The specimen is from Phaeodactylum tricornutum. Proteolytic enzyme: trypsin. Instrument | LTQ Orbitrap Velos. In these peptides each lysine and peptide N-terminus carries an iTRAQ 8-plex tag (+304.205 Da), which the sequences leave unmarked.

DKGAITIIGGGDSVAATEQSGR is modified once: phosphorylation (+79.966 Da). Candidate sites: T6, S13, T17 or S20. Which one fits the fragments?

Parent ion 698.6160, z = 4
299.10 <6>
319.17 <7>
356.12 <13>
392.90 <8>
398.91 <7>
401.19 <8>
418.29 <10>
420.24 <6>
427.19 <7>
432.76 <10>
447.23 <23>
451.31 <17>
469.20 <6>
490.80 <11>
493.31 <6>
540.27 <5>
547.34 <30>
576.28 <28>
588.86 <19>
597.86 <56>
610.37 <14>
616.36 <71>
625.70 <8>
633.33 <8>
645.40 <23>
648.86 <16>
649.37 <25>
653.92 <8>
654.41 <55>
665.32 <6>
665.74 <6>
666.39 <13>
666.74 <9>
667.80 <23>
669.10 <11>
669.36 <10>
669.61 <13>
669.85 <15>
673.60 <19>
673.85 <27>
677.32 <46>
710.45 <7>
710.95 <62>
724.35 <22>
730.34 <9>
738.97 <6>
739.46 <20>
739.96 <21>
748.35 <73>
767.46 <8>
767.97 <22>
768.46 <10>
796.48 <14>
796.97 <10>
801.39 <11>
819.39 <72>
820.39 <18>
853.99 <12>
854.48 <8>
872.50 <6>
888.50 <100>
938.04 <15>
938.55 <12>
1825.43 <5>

Localization to S13 is in line with y6 at 677.32, y7 at 748.35 and y8 at 819.39; localization to T17 is not. Supporting ion data: b6++ at 597.86, b7++ at 654.41 and b8++ at 710.95. Fit: S13, not T6. S13 accounts for y6 at 677.32, y7 at 748.35 and y8 at 819.39, which S20 cannot do. The site turns out to be S13: DKGAITIIGGGDS(ph)VAATEQSGR.

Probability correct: 99%
Peaks accounted for: 319.17 y3, 401.19 y8-H2O++, 420.24 b1, 447.23 y4, 490.80 b4++, 547.34 b5++, 576.28 y5, 588.86 b6-H2O++, 597.86 b6++, 645.40 b7-H2O++, 654.41 b7++, 677.32 y6, 710.95 b8++, 730.34 y7-H2O, 739.46 b9++, 739.96 b9++ M+1, 748.35 y7, 767.97 b10++, 796.48 b11++, 801.39 y8-H2O, 819.39 y8, 853.99 b12++, 888.50 b13-H3PO4++, 938.04 b14-H3PO4++